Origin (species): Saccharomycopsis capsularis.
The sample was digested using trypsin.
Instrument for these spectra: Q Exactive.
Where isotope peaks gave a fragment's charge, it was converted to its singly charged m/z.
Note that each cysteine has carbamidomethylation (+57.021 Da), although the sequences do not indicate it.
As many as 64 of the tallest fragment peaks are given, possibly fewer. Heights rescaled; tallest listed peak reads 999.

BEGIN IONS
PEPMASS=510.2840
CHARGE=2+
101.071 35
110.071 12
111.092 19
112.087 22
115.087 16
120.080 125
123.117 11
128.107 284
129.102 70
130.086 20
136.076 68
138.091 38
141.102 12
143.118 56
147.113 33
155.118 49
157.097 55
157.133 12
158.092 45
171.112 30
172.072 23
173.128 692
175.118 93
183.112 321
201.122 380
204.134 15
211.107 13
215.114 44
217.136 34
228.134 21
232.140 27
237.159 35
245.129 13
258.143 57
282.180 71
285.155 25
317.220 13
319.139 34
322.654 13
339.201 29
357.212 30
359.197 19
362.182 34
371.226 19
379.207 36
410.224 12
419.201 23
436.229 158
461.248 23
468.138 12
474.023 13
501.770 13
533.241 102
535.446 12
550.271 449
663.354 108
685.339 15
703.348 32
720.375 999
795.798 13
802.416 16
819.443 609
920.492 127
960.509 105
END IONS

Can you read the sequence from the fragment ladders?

For the precursor at m/z 510.2840 in charge state 2+, the neutral mass is 1018.553 Da.

Beginning at water plus a proton (19.018), read the y ions from the C-terminus:
y1 175.118: +156.100 = R
y2 232.140: +57.022 = G
y3 379.207: +147.067 = F
y4 436.229: +57.022 = G
y5 550.271: +114.042 = N
y6 663.354: +113.083 = L/I
y7 720.375: +57.021 = G
y8 819.443: +99.068 = V
y9 920.492: +101.049 = T
Gap between the last y ion and the whole peptide (MH+): 99.07 = V

b-ion series, N-terminus onward, starting at 1.007 (a proton):
b2 201.122: +200.115 = a gap that may be L/I + S, or T + V (this step gives no order)
b ion 357.212: +156.090 = a gap that may be R, or G + V (this step gives no order)

Assigned peptide VTVGINGFGR, theoretical mass 1018.556 Da. The masses do not tell L from I, so that choice is not read from the ladders.

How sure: near certain, 99%
Labelled peaks: 720.38 = y7, 173.13 = a2, 819.44 = y8, 550.27 = y5, 201.12 = b2, 183.11 = b2-H2O, 436.23 = y4, 920.49 = y9, 120.08 = imm(F), 663.35 = y6, 533.24 = y5-NH3, 175.12 = y1, 282.18 = b3-H2O, 129.10 = int VG-CO, 258.14 = int TVG, 143.12 = int GI-CO, 157.10 = int VG, 158.09 = y1-NH3, 215.11 = y2-NH3, 379.21 = y3, 319.14 = int NGF, 362.18 = y3-NH3, 703.35 = y7-NH3, 171.11 = int GI, 357.21 = b4, 339.20 = b4-H2O, 232.14 = y2, 285.16 = int GIN, 419.20 = y4-NH3, 172.07 = int NG, 112.09 = imm(R-NH3), 228.13 = int IN, 371.23 = int TVGI, 802.42 = y8-NH3, 501.77 = p-NH3 2+, 410.22 = y8 2+